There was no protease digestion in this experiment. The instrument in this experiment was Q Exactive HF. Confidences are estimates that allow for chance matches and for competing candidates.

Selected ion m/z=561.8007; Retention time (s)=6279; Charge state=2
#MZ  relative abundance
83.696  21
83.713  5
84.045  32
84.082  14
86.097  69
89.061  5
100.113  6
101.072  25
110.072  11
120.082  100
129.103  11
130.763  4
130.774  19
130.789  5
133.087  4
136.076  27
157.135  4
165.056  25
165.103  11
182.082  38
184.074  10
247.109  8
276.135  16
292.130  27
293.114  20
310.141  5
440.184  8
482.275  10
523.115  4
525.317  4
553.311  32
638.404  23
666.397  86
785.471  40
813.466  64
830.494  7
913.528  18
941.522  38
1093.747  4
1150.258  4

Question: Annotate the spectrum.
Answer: a1 at 84.045; imm. L/I at 86.097; imm. Q at 101.072; imm. F at 120.082; imm. Y at 136.076; y1 at 182.082; int(FQ) at 276.135; y2-H2O at 292.130; y2-NH3 at 293.114; y2 at 310.141; y3-NH3 at 440.184; b4 at 482.275; a5 at 525.317; b5 at 553.311; a6 at 638.404; b6 at 666.397; a7 at 785.471; b7 at 813.466; a8 at 913.528; b8 at 941.522

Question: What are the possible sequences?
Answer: (-17.03)-QTLRALFQY (very high)

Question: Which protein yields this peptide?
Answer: Ubiquitin-associated and SH3 domain-containing protein A (UBASH3A, P57075), residues 279 to 287.